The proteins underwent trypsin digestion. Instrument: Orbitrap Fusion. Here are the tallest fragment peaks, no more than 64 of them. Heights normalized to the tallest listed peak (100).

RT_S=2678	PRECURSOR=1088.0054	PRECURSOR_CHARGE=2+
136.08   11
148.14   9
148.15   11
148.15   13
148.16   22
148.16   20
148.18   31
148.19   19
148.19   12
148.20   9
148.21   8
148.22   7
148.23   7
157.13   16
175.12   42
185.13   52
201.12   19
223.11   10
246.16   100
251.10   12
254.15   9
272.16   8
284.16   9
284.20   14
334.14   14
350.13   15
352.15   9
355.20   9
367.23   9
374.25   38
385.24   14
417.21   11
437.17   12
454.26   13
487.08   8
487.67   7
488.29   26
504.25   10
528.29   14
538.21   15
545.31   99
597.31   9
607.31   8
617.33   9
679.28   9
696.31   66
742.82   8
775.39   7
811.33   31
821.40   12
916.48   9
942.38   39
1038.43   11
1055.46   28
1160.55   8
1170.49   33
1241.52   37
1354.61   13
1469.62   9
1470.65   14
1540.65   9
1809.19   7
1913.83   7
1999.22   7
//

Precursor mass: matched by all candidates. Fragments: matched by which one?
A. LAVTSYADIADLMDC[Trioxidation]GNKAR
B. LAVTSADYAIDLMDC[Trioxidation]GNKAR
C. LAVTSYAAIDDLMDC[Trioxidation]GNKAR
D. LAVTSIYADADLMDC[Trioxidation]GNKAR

LAVTSYADIADLMDC[Trioxidation]GNKAR (A). A count of matched b and y ions gives 17 for A, 15 for B, 15 for C and 14 for D.

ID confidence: high
Labelled peaks: 136.08 immonium Y, 157.13 a2, 175.12 y1, 185.13 b2, 201.12 internal-VT, 223.11 internal-SY-CO, 246.16 y2, 251.10 internal-SY, 254.15 internal-AVT-H2O, 272.16 internal-AVT, 284.20 b3, 334.14 internal-TSY-H2O, 350.13 internal-YAD, 352.15 internal-TSY, 367.23 b4-H2O, 374.25 y3, 385.24 b4, 437.17 internal-SYAD, 454.26 b5-H2O, 488.29 y4, 528.29 y5-NH3, 545.31 y5, 617.33 b6-H2O, 679.28 y6-NH3, 696.31 y6, 811.33 y7, 821.40 b8, 916.48 b9-H2O, 942.38 y8, 1038.43 y9-NH3, 1055.46 y9, 1170.49 y10, 1241.52 y11, 1354.61 y12, 1469.62 y13